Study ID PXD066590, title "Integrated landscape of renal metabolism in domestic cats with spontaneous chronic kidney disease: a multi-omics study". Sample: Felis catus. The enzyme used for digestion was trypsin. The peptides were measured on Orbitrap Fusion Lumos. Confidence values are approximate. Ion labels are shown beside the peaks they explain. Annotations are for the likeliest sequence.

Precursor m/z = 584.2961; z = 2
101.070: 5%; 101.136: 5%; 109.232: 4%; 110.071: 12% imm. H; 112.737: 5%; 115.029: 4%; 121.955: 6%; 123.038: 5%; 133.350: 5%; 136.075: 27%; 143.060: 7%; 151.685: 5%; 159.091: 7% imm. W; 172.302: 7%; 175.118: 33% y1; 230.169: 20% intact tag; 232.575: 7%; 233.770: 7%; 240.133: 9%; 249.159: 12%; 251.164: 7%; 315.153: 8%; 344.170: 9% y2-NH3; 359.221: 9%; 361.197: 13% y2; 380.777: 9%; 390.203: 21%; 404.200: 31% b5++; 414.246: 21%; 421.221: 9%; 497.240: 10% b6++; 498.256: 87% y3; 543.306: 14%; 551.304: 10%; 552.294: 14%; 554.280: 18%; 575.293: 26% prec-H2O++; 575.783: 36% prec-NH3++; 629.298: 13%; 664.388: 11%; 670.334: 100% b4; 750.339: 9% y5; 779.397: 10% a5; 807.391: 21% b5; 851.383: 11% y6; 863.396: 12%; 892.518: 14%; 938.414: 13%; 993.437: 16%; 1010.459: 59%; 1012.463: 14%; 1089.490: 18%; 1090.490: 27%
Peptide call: [TMT6plex]-STHDHWR - strong, 95%
PTMs: a TMT 6/10/11-plex tag on the N-terminus
Elemental formula: C48[13C]4H75N16[15N]O14
Theoretical neutral mass: 1166.5784 Da
Precursor error: -0.6 ppm
Matched intensity: 49%
Bond coverage: 5 of 6
Order taken from the database: H3-D4